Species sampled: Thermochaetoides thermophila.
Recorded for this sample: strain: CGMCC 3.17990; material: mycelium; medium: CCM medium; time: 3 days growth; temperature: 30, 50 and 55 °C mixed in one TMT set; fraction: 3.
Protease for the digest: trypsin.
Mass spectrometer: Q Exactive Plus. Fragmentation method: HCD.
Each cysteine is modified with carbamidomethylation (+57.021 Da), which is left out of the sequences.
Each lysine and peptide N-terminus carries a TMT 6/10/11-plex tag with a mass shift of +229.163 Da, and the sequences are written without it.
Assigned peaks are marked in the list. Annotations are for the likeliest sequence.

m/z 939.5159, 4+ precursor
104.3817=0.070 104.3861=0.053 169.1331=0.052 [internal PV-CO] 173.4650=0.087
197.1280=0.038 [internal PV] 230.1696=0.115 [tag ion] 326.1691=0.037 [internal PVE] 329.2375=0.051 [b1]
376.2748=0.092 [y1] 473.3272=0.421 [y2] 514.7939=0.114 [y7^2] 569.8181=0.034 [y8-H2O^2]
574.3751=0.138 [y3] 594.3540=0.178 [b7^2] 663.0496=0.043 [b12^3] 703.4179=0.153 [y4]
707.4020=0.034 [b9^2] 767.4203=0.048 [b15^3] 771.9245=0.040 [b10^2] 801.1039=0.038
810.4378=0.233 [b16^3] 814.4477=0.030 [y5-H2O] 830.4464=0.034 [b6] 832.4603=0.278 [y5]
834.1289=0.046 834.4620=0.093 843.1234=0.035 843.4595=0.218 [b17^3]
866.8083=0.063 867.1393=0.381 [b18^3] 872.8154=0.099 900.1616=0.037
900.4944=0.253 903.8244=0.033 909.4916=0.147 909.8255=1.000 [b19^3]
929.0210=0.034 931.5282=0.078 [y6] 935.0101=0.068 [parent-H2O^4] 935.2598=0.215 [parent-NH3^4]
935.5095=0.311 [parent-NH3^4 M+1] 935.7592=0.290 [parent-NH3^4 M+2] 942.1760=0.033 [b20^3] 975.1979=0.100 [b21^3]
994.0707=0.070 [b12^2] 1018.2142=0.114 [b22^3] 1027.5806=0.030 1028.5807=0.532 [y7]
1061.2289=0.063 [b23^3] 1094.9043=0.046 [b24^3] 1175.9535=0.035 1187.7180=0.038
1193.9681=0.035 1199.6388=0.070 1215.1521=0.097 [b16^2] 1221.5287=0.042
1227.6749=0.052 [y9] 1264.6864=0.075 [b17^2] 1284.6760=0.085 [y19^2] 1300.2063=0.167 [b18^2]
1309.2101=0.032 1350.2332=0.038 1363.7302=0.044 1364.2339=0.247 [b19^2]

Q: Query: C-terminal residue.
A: Lysine [K].

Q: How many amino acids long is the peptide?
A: It has 26 residues.

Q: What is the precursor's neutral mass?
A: 3754.034 Da, which is the difference m/z − 1.00728 multiplied by 4.

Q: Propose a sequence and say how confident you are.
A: {"VTEEAAKPEESKPSEEVAQPVEETPK": 0.99}

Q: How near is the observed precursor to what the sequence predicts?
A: Since the calculated m/z is 939.5157, the error works out to +0.2 ppm.

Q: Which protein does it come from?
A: AMP-activated protein kinase glycogen-binding domain-containing protein (CTHT_0046280, G0S9L1, Chaetomium thermophilum), residues 847 to 872.

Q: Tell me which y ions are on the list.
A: y1, y2, y3, y4, y5, y6, y7, y9 and y19.

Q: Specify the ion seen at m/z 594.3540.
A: The ion b7^2 accounts for m/z 594.3540: the first 7 residues (VTEEAAK), charge 2+.